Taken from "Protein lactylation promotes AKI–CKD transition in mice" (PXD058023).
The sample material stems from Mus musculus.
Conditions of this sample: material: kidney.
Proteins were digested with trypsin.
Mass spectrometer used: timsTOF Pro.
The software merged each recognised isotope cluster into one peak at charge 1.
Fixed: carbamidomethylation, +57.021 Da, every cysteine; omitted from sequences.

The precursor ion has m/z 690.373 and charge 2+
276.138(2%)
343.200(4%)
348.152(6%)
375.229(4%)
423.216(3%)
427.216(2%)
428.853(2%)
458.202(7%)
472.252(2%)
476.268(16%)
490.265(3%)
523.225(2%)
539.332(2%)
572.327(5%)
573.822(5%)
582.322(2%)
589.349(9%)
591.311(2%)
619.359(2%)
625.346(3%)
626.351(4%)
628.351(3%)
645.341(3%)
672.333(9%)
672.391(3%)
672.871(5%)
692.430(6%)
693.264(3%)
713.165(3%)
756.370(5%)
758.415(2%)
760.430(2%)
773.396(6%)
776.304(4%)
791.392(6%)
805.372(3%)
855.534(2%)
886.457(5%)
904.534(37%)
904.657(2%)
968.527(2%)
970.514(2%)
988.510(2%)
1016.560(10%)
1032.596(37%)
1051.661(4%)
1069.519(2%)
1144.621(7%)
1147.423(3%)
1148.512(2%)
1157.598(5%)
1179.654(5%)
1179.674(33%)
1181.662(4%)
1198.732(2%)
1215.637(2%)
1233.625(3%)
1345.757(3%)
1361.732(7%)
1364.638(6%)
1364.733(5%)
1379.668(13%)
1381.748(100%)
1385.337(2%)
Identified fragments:
- 375.229: y3
- 476.268: y4
- 589.349: y5
- 904.534: y7
- 1032.596: y8
- 1179.654: y9
- 348.152: b3
- 791.392: b6
- 1233.625: b10
- 572.327: y5-NH3
- 672.391: y6-H2O
- 458.202: b4-H2O
- 672.333: b5-H2O
- 886.457: b7-H2O
- 988.510: b8-NH3
- 1215.637: b10-H2O
- 490.265: FQK[hydroxyisobutyryl] internal
- 591.311: FQK[hydroxyisobutyryl]T internal
Interpretation: EAFQK[hydroxyisobutyryl]TLTDLK
ID confidence: 90%
Alternative assignments: n/a
Elemental formula: C62H102N14O21 | Monoisotopic mass: 1378.7344 Da | Share of listed intensity explained: 35% | Bond coverage: 7 of 10 | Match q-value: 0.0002 | Species: Mus musculus | Order not fixed by the main ion series: E1-A2, K5-T6, D9-L10